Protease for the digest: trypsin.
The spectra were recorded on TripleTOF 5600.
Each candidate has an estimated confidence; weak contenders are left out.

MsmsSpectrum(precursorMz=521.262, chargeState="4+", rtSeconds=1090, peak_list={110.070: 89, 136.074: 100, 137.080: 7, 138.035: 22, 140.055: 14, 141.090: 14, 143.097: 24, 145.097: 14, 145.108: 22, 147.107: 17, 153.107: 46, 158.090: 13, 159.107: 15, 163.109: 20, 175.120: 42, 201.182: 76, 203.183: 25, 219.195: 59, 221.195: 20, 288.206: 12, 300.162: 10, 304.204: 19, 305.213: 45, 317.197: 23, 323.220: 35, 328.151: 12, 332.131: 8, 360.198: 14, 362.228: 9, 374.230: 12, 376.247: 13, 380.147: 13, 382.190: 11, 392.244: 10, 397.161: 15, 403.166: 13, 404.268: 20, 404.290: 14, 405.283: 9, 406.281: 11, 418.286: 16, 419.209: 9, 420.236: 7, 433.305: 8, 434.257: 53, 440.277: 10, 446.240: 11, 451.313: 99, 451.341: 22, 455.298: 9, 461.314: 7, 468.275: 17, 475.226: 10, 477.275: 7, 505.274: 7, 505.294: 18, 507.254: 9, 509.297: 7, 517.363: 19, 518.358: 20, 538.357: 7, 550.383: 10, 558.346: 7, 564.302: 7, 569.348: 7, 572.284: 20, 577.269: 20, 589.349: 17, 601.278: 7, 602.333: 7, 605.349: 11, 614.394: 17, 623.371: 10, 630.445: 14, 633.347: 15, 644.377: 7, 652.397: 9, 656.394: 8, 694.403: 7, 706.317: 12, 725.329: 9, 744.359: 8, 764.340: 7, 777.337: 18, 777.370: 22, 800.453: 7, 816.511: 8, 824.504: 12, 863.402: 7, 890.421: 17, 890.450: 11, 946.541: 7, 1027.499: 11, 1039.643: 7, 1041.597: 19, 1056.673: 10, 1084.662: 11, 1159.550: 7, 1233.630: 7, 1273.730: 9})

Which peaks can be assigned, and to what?
y1 +R (175.120); y3 +AA (317.197); y4 +E (446.240); y5 +M (577.269); y6 +E (706.317); y7 +A (777.370); y8 +L (890.450); y9 +H (1027.499); y12²⁺ +YQM (725.329); b1 +[iTRAQ8plex]-E (434.257); b2 +A (505.294); b3 +Q (633.347); y1-NH3 (158.090); y3-NH3 (300.162); b10-H2O²⁺ (744.359); a3 (605.349); internal AEM (332.131); internal MHL (382.190); internal MEAA (403.166); imm H (110.070); imm Y (136.074); cleaved tag (305.213)

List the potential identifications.
[iTRAQ8plex]-EAQYQMHLAEMEAAR (probable, 90%)

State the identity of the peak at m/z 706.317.
The ion y6 gives the peak at m/z 706.317; it corresponds to the last 6 residues (EMEAAR), charge 1+.

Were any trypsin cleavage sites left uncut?
Count: 0.